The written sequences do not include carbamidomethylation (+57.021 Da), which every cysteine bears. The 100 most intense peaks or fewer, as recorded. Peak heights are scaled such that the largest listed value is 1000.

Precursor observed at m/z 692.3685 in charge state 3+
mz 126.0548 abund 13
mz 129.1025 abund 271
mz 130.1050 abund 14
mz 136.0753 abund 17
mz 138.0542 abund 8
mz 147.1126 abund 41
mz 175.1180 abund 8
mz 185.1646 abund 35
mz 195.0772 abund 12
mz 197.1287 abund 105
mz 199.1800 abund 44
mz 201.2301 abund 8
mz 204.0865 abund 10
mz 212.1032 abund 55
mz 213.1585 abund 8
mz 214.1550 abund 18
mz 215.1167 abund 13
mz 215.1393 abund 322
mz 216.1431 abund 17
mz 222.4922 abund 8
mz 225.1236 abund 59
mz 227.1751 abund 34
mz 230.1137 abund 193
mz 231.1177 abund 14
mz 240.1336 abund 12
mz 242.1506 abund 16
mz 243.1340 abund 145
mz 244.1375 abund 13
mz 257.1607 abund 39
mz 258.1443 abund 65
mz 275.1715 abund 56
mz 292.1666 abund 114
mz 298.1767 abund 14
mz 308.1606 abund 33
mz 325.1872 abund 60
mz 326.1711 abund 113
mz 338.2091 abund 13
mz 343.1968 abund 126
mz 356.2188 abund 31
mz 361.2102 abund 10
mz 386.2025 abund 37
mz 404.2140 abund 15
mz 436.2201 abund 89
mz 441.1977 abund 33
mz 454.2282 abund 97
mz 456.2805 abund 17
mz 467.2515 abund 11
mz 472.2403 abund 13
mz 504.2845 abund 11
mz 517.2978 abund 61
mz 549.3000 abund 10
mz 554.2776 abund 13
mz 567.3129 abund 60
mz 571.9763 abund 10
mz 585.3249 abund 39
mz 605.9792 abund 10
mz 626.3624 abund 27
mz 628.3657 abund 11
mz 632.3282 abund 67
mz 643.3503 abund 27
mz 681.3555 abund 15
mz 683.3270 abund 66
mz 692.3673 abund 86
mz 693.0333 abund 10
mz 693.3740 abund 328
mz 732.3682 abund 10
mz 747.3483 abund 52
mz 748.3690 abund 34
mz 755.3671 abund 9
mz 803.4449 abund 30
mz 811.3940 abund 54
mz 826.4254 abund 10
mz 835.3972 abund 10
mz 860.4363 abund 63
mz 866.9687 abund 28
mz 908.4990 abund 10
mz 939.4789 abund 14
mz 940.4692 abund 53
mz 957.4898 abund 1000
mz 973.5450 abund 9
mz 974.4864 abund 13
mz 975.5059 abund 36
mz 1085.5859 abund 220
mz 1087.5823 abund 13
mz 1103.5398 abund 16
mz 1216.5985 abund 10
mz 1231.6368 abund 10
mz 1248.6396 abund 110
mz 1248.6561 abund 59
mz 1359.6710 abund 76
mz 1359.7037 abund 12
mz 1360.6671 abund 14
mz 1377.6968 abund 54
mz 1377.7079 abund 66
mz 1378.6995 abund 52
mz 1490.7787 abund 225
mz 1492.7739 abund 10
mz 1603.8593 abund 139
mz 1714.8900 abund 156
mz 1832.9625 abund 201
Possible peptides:
  ELTQLIEYKPLDDLEQK: secure, 99%
PTMs: none
Elemental formula: C93H151N21O32
Calculated mass: 2074.0834 Da
Precursor mass error: +0.1 ppm
Precursor neutral mass: 2074.084 Da
Peak identities: y1 (147.1126), y2 (275.1715), y3 (404.2140), y4 (517.2978), y5 (632.3282), y6 (747.3483), y7 (860.4363), y8 (957.4898), y9 (1085.5859), y10 (1248.6396), y11 (1377.6968), y12 (1490.7787), y13 (1603.8593), y15 (1832.9625), b2 (243.1340), b4 (472.2403), b5 (585.3249), y1-18 (129.1025), y2-18 (257.1607), y2-17 (258.1443), y3-18 (386.2025), y8-18 (939.4789), y8-17 (940.4692), y11-18 (1359.6710), y14-17 (1714.8900), b2-18 (225.1236), b3-18 (326.1711), b4-18 (454.2282), b5-18 (567.3129), a2 (215.1393), precursor^3 (692.3673), int. LI-28 (199.1800), int. TQ-18 (212.1032), int. QL-28 (214.1550), int. LI (227.1751), int. TQ (230.1137), int. QL (242.1506), int. YK (292.1666), int. LTQ-18 (325.1872), int. LIE-18 (338.2091), int. LTQ (343.1968), int. LIE (356.2188), int. PLDD (441.1977), int. LTQL (456.2805), int. PLDDLE (683.3270), Imm-Y (136.0753), y1-18 isotope (130.1050), a2 isotope (216.1431), int. TQ isotope (231.1177), b2 isotope (244.1375), y11-18 isotope (1360.6671), y11 isotope (1378.6995)

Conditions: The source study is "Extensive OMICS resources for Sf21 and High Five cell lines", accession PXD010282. Organisms in this study: Spodoptera frugiperda and Trichoplusia ni. Sample conditions: strain: High Five; material: cells; extract: tryptic peptides, high pH reversed-phase prefractionated; method: MaxQuant Andromeda peak list, HCD FTMS. The proteins had been digested by trypsin. Fragments with a clear isotope pattern were recalculated as singly charged ions.